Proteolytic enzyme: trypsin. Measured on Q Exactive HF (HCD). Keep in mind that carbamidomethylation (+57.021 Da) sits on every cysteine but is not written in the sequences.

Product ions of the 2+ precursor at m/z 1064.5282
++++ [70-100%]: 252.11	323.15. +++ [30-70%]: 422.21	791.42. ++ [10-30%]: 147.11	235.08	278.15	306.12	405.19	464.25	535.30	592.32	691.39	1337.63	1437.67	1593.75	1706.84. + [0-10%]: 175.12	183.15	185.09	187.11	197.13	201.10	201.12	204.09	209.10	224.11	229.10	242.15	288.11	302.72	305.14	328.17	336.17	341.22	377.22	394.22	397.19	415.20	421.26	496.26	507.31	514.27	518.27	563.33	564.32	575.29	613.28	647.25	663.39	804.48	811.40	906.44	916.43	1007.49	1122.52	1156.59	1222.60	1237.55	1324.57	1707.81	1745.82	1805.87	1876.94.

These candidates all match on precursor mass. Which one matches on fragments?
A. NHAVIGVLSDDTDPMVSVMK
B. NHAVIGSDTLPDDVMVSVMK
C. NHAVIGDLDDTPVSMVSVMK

Answer: A, NHAVIGVLSDDTDPMVSVMK.

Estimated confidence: secure
Annotation: 147.11 -> y1; 278.15 -> y2; 377.22 -> y3; 464.25 -> y4; 563.33 -> y5; 791.42 -> y7; 906.44 -> y8; 1007.49 -> y9; 1122.52 -> y10; 1237.55 -> y11; 1324.57 -> y12; 1437.67 -> y13; 1593.75 -> y15; 1706.84 -> y16; 1876.94 -> y18; 252.11 -> b2; 323.15 -> b3; 422.21 -> b4; 535.30 -> b5; 592.32 -> b6; 691.39 -> b7; 804.48 -> b8; 1222.60 -> b12; 1337.63 -> b13; 235.08 -> b2-NH3; 305.14 -> b3-H2O; 306.12 -> b3-NH3; 405.19 -> b4-NH3; 518.27 -> b5-NH3; 575.29 -> b6-NH3; 224.11 -> a2; 394.22 -> a4; 507.31 -> a5; 564.32 -> a6; 663.39 -> a7; 187.11 -> int(VS); 201.10 -> int(PM-CO); 201.12 -> int(LS); 209.10 -> int(HA); 229.10 -> int(PM); 328.17 -> int(PMV); 341.22 -> int(AVIG); 415.20 -> int(PMVS); 421.26 -> int(HAVI); 514.27 -> int(PMVSV)